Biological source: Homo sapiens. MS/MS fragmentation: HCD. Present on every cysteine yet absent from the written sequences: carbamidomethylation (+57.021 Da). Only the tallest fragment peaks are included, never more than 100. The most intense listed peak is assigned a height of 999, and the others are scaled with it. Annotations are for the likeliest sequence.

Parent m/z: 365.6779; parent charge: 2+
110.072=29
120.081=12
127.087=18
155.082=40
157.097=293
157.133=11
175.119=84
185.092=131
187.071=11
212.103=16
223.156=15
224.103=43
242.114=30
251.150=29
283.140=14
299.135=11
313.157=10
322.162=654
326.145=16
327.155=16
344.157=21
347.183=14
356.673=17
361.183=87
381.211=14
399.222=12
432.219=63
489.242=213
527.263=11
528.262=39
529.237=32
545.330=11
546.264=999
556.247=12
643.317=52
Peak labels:
y(1) +R 175.119
y(3) +GE 361.183
y(4) +A 432.219
y(5) +G 489.242
y(6) +G 546.264
y(7) +P 643.317
y(7)++ 322.162
b(2) +SP 185.092
b(3) +G 242.114
b(4) +G 299.135
y(3)-NH3 344.157
y(6)-NH3 529.237
y(7)-H2O++ 313.157
b(3)-H2O 224.103
a(2) 157.097
parent-H2O++ 356.673
internal PG-CO 127.087
internal PG 155.082
internal GE 187.071
internal PGG 212.103
internal PGGA 283.140
Call: SPGGAGER, 0.99
PTMs: none
Elemental formula: C28H47N11O12
Calculated monoisotopic mass: 729.3406 Da
Precursor mass error: +0.9 ppm
Explained intensity: 92%
Bonds covered: 6 of 7
Protein: Rho GTPase-activating protein 22 (ARHGAP22, Q7Z5H3)
Species: Homo sapiens
Residues whose order the peaks leave open: G6-E7